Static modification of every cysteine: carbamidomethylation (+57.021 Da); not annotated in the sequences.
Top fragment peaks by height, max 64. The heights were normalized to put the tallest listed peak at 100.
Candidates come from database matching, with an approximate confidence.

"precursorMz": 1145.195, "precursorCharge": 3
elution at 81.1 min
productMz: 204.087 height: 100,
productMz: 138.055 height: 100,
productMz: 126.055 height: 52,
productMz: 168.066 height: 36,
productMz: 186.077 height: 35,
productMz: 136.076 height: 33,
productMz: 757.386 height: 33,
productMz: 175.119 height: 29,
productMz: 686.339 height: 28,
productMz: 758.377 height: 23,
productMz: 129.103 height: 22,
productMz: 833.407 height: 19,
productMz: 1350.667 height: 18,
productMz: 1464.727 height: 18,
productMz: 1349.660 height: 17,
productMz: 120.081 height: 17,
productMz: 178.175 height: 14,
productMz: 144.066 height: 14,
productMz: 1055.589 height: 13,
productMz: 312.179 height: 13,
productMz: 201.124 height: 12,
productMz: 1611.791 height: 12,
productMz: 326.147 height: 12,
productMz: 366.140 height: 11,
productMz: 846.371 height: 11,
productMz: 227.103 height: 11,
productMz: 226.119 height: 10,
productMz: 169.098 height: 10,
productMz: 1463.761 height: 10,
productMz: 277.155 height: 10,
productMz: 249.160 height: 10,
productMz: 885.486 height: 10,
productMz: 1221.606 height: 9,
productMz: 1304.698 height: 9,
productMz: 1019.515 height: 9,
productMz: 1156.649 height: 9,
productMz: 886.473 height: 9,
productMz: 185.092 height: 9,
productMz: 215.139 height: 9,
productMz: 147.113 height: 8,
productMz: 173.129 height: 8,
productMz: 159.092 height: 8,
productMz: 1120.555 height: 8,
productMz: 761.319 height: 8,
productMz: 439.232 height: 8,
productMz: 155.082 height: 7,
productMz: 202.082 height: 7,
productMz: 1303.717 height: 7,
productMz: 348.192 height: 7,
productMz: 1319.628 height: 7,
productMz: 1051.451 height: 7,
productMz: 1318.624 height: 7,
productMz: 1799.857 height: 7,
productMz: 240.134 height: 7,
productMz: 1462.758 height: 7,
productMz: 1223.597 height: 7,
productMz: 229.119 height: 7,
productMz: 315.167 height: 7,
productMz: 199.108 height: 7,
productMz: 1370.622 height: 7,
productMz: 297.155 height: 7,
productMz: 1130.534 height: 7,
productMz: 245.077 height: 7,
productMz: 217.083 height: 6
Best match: EGSSHNWQ(+0.98)HITDQIGMFCFTGLKPEQ(+0.98)VER, 40%; alternatively EGSSHNWQHITDQ(+0.98)IGMFCFTGLKPEQ(+0.98)VER, 30%; alternatively EGSSHN(+0.98)WQHITDQIGMFCFTGLKPEQ(+0.98)VER, 5%
Fragment assignments, assuming the first: y1 175.119, y6 758.377, y7 886.473, y11 1304.698, y12 1464.727, y13 1611.791, y15 1799.857, y22²⁺ 1318.624, b13²⁺ 761.319, b15²⁺ 846.371, imm. F 120.081, imm. W 159.092

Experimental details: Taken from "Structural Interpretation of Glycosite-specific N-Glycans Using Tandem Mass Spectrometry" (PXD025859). Sample conditions: organism: Mus musculus; material: brain; treatment: sialidase. Enzyme: trypsin. Which instrument and fragmentation? Orbitrap Fusion Lumos and HCD.